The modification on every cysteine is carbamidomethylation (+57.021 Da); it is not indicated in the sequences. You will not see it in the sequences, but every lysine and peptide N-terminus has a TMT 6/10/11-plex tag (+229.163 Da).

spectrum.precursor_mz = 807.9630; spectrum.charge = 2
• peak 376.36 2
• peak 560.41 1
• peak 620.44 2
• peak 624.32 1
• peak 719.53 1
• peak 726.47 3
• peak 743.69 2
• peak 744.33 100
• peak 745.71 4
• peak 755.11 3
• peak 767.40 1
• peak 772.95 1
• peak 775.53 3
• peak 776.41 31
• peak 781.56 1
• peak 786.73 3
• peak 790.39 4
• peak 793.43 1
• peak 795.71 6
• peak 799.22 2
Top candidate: YTVTVEGM[Oxidation]IK
ID confidence: 60%
Fragment annotation: 376.36 y1+, 793.43 b5+, 775.53 b5-H2O+

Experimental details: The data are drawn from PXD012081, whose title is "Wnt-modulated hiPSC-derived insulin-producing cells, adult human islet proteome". Taxonomy: Homo sapiens. The sample: run type: fraction series; material: hiPSC-derived pancreatic endocrine cells and adult pancreatic islets (mixed in TMT pool); extract: basic pH reversed-phase peptide fraction. The digestion used trypsin. Fragmentation was carried out by CID, with Orbitrap Fusion as the instrument. Fragment tolerance: 0.5 m/z.